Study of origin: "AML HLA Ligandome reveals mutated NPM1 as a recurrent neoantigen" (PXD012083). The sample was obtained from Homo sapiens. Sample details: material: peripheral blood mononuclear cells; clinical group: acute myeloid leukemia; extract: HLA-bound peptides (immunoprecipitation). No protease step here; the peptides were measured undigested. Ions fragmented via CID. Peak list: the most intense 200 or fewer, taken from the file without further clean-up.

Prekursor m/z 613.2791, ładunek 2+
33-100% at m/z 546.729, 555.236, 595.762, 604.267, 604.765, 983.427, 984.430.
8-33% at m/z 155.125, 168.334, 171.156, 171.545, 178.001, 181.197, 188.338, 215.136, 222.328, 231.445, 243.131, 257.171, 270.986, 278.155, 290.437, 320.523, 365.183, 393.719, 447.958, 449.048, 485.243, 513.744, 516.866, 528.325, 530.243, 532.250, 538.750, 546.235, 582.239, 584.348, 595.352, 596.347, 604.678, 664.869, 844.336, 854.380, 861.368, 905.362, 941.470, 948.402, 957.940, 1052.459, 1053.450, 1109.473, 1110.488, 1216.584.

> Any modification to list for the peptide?
No modifications to list.

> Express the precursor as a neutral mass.
Subtract 1.00728 from the m/z and multiply the result by 2: 1224.544 Da.

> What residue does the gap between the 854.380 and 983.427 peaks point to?
The step is 129.047; glutamate (E) has residue mass 129.043 and matches it.

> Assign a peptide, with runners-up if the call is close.
  IEENNNFSKM 90%
  LEENNNFSKM 5%

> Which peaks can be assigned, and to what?
y2 = 278.155; y3 = 365.183; y7 = 854.380; y8 = 983.427; b2 = 243.131; b7 = 861.368; b8 = 948.402; b9 2+ = 538.750; b7-NH3 = 844.336; b9-NH3 2+ = 530.243; a2 = 215.136; p-H2O 2+ = 604.267; p-NH3 2+ = 604.765; y8 iso1 = 984.430

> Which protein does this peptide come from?
Stathmin (STMN1, P16949), residues 87 to 96; number of other genes with the same peptide: 1.

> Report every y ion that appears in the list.
y2, y3, y7 and y8.

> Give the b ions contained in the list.
b2, b7, b8 and b9.

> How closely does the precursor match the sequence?
Expected m/z 613.2795; deviation -0.7 ppm.